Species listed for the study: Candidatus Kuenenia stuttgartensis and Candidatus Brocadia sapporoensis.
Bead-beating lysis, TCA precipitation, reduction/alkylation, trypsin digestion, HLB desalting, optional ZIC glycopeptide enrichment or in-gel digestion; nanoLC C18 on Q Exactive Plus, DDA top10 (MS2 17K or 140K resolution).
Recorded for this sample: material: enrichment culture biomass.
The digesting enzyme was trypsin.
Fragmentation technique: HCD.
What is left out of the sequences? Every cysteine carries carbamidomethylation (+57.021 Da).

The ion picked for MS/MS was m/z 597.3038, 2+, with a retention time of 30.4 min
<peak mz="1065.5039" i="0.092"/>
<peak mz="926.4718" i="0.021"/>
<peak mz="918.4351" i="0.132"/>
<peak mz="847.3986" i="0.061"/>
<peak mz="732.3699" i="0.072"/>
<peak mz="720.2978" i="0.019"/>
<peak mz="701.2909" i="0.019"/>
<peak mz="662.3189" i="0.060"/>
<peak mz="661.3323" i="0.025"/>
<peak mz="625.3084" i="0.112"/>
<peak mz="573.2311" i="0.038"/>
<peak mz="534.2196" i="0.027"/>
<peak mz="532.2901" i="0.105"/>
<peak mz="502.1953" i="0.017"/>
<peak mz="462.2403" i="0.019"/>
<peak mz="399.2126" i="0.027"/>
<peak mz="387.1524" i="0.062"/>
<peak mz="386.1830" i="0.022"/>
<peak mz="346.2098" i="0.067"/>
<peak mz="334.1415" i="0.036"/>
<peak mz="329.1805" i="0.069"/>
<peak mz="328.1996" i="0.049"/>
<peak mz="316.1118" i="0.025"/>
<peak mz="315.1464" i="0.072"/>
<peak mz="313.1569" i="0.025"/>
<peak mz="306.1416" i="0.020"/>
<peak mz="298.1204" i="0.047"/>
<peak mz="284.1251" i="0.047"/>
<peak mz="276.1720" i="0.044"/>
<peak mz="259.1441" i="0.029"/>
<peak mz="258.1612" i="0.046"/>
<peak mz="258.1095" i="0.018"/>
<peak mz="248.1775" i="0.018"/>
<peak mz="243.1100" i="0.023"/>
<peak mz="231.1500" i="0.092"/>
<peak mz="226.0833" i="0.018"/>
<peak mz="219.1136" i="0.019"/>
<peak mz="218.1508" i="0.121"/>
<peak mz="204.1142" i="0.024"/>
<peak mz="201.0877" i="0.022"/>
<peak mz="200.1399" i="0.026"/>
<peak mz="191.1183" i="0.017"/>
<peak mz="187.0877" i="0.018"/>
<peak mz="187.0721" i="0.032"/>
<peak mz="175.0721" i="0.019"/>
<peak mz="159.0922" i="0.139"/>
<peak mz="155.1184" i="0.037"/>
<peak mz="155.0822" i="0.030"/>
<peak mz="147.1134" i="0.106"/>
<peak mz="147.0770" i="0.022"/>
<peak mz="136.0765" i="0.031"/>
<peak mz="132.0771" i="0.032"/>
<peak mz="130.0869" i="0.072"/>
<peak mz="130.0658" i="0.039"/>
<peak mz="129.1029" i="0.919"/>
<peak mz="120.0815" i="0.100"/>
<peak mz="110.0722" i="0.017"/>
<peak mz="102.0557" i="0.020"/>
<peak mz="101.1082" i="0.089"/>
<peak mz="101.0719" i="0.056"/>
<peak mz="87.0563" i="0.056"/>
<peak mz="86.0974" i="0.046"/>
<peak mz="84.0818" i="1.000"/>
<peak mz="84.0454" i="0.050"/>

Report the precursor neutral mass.
The neutral mass is 1192.593 Da, from (m/z − 1.00728) × 2.

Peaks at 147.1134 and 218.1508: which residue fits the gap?
The two peaks differ by 71.0374; this matches alanine (A), residue mass 71.0371.

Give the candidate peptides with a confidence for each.
KFADAEWQAK - very high

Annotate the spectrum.
* 84.0818 = Imm-K-NH3
* 129.1029 = y1-H2O
* 159.0922 = Imm-W
* 918.4351 = y8
* 218.1508 = y2
* 147.1134 = y1
* 532.2901 = y4
* 120.0815 = Imm-F
* 1065.5039 = y9
* 101.1082 = a1
* 130.0869 = y1-NH3
* 732.3699 = y6
* 329.1805 = y3-NH3
* 346.2098 = y3
* 387.1524 = int. ADAE
* 847.3986 = y7
* 662.3189 = b6
* 101.0719 = Imm-Q
* 84.0454 = Imm-E-H2O
* 328.1996 = y3-H2O
* 258.1612 = b2-H2O
* 276.1720 = b2
* 334.1415 = int. FAD
* 259.1441 = b2-NH3
* 200.1399 = y2-H2O
* 661.3323 = y5
* 386.1830 = int. WQA
* 102.0557 = Imm-E
* 462.2403 = b4
* 248.1775 = a2
* 258.1095 = int. ADA
* 502.1953 = int. DAEW